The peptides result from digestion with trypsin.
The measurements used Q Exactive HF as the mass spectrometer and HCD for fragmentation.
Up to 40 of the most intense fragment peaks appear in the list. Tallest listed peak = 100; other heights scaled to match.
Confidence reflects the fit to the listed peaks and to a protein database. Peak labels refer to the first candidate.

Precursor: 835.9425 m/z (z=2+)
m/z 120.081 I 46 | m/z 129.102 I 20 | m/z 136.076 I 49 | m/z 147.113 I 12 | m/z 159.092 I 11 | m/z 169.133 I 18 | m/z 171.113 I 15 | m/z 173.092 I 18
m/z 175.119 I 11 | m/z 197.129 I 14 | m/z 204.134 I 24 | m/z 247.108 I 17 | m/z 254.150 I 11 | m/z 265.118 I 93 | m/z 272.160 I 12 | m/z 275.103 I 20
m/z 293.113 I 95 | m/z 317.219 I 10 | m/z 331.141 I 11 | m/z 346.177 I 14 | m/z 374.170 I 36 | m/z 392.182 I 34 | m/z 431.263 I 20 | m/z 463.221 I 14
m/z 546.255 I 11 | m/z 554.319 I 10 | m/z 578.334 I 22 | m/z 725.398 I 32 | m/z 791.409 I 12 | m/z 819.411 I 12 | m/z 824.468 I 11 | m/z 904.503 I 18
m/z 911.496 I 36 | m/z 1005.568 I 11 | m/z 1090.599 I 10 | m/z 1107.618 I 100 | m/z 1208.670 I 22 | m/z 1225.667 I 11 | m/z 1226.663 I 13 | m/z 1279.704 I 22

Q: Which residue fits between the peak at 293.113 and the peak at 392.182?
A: Gap of 99.069 observed, consistent with residue mass 99.068 for valine (V).

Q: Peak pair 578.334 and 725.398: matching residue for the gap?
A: gap=147.064; residue=phenylalanine (F); residue mass=147.068

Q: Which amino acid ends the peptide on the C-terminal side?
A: K (lysine).

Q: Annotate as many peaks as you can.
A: y1 +K at 147.113, y2 +G at 204.134, y3 +I at 317.219, y4 +N at 431.263, y5 +F at 578.334, y6 +F at 725.398, y7 +V at 824.468, y8 +S at 911.496, y10 +PV at 1107.618, y10++ at 554.319, y11 +T at 1208.670, y12 +A at 1279.704, b2 +EY at 293.113, b3 +V at 392.182, b4 +A at 463.221, y1-H2O at 129.102, y10-NH3 at 1090.599, b2-H2O at 275.103, b3-H2O at 374.170, b5-H2O at 546.255, a2 at 265.118, int. PV-CO at 169.133, int. VA at 171.113, int. AT at 173.092, int. PV at 197.129, int. VAT-H2O at 254.150, int. VAT at 272.160, imm F at 120.081, imm Y at 136.076

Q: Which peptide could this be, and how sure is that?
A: {"EYVATPVSVFFNIGK": 0.99}